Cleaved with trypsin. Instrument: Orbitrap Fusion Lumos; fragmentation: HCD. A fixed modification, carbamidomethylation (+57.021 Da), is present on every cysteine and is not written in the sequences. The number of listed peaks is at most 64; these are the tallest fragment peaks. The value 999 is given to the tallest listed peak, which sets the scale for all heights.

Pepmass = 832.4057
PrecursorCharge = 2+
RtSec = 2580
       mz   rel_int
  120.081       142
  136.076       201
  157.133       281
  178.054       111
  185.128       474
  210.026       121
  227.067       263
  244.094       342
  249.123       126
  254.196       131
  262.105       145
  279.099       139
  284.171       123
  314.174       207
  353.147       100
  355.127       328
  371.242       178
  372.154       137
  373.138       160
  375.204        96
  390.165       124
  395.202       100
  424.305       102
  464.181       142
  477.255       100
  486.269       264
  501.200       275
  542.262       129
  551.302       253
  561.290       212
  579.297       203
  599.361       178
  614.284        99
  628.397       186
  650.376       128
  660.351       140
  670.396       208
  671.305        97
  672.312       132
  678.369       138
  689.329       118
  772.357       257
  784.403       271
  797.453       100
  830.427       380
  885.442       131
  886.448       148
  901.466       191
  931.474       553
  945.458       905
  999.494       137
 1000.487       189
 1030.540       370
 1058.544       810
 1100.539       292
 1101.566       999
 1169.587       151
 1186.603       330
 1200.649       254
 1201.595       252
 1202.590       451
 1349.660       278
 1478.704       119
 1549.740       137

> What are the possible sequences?
YDGQVAVFGSDLQEK(+8) - 0.99

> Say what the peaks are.
1101.566 y10, 931.474 y8, 1030.540 y9, 784.403 y7, 1200.649 y11, 551.302 y10^2, 136.076 Imm-Y, 464.181 b4, 120.081 Imm-F, 279.099 b2, 284.171 y2, 395.202 y3-NH3, 375.204 internal AVFG

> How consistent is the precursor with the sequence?
The m/z calculates to 832.4063, so the error is -0.7 ppm.

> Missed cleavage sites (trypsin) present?
No, none.